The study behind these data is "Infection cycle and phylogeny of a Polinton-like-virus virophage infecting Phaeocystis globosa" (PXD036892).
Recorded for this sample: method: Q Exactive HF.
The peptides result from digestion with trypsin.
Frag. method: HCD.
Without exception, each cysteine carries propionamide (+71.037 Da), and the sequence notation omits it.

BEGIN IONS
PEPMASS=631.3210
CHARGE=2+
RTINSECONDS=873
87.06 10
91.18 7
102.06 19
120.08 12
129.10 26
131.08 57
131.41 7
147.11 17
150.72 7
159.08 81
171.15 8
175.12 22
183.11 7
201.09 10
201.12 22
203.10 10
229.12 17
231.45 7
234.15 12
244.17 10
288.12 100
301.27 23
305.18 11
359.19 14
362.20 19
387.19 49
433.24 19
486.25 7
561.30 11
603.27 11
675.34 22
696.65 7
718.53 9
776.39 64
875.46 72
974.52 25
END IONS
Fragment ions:
* 147.11 = y1
* 234.15 = y2
* 362.20 = y4
* 433.24 = y5
* 561.30 = y6
* 675.34 = y7
* 776.39 = y8
* 875.46 = y9
* 974.52 = y10
* 159.08 = b2
* 288.12 = b3
* 387.19 = b4
* 486.25 = b5
* 129.10 = y1-H2O
* 131.08 = a2
* 359.19 = a4
* 183.11 = internal VT-H2O
* 201.09 = internal AE
* 201.12 = internal VT
* 229.12 = internal EV
* 87.06 = N immonium
* 102.06 = E immonium
Best candidate: SAEVVTNQAGASK (very high, 99%)
Elemental formula: C51H88N16O21 | Calculated mass: 1260.6310 Da | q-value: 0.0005 | Precursor neutral mass: 1260.627 Da